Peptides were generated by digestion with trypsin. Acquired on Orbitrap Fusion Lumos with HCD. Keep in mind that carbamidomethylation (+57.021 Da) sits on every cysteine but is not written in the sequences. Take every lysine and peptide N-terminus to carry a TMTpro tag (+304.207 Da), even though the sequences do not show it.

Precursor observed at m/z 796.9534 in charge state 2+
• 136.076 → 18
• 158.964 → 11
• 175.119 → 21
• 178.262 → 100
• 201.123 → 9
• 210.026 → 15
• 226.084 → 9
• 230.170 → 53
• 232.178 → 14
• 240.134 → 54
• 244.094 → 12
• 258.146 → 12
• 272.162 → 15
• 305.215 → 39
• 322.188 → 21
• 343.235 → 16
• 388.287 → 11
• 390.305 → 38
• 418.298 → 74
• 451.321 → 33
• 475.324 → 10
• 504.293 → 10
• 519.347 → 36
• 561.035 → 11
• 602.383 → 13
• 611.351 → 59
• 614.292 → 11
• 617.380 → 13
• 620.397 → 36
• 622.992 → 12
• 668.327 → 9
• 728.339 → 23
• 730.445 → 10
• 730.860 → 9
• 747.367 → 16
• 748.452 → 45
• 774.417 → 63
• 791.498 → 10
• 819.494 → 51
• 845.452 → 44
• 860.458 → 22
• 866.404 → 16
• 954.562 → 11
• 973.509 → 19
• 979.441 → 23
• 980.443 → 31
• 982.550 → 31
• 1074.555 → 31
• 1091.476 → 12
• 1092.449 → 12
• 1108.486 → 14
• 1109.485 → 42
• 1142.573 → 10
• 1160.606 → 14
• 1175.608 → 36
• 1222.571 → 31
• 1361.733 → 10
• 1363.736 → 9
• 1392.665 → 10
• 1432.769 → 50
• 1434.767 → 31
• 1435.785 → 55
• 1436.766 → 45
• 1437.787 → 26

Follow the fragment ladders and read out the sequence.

Precursor: m/z 796.9534; charge: 2+; neutral mass: 1591.892 Da.

y series from the C-terminal end, starting value H2O + H+ (19.018):
y1 451.321: +432.303 = K(+304.21)
y2 611.351: +160.030 = C(+57.02)
y3 774.417: +163.066 = Y
y4 845.452: +71.035 = A
y5 973.509: +128.057 = Q
y6 1074.555: +101.046 = T
y7 1175.608: +101.053 = T
How far from the last y ion to MH+? 417.29 = L/I with the terminal +304.21

From a start of one proton (1.007), the b ions read from the N-terminal end:
b1 418.298: +417.291 = L/I with the terminal +304.21
b2 519.347: +101.049 = T
b3 620.397: +101.050 = T
b4 748.452: +128.055 = Q
b5 819.494: +71.042 = A
b6 982.550: +163.056 = Y
b7 1142.573: +160.023 = C(+57.02)
(MH+ - H2O) less the final b ion: 432.32 = K(+304.21)

The peptide that matches is LTTQAYCK, with a calculated mass of 1591.889 Da. The masses do not tell L from I, so that choice is not read from the ladders.

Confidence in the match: firm
Interpreted peaks: 136.076 -> Imm-Y, 305.215 -> whole tag, 390.305 -> a1, 418.298 -> b1, 451.321 -> y1, 519.347 -> b2, 602.383 -> b3-H2O, 611.351 -> y2, 620.397 -> b3, 730.445 -> b4-H2O, 748.452 -> b4, 774.417 -> y3, 791.498 -> a5, 819.494 -> b5, 845.452 -> y4, 954.562 -> a6, 973.509 -> y5, 982.550 -> b6, 1074.555 -> y6, 1142.573 -> b7, 1175.608 -> y7